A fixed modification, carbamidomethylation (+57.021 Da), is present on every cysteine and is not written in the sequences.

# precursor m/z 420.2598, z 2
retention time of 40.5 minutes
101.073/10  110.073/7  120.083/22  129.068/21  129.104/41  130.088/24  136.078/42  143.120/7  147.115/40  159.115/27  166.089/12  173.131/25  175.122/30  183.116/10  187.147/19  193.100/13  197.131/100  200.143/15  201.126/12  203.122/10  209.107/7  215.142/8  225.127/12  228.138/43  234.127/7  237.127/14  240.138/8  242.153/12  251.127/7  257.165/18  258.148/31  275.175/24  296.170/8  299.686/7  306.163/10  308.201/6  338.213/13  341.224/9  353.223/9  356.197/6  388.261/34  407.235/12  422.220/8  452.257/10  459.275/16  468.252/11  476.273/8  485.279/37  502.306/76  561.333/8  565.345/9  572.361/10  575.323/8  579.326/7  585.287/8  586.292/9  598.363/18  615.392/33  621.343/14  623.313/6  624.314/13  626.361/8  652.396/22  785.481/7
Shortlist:
- [-18.0106]-EILNLQK, 75%
- anything else, 25%
Observed mass: 838.505 Da
Ions assigned: 147.12 -> y1+ | 275.18 -> y2+ | 388.26 -> y3+ | 502.31 -> y4+ | 615.39 -> y5+ | 308.20 -> y5++ | 225.13 -> b2+ | 338.21 -> b3+ | 452.26 -> b4+ | 565.35 -> b5+ | 129.10 -> y1-H2O+ | 130.09 -> y1-NH3+ | 257.17 -> y2-H2O+ | 258.15 -> y2-NH3+ | 485.28 -> y4-NH3+ | 598.36 -> y5-NH3+ | 299.69 -> y5-NH3++ | 197.13 -> a2+ | 200.14 -> int LN-CO | 228.14 -> int LN | 242.15 -> int LQ | 341.22 -> int ILN | 356.20 -> int NLQ | 101.07 -> imm(Q)

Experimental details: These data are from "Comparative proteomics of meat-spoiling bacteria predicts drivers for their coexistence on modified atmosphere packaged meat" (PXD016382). Sample details: material: bacterial cells; medium: meat simulation medium; time: exponential growth phase. Proteolysis was carried out with trypsin. The peptide ions were fragmented by HCD; the mass spectrometer was Q Exactive HF-X.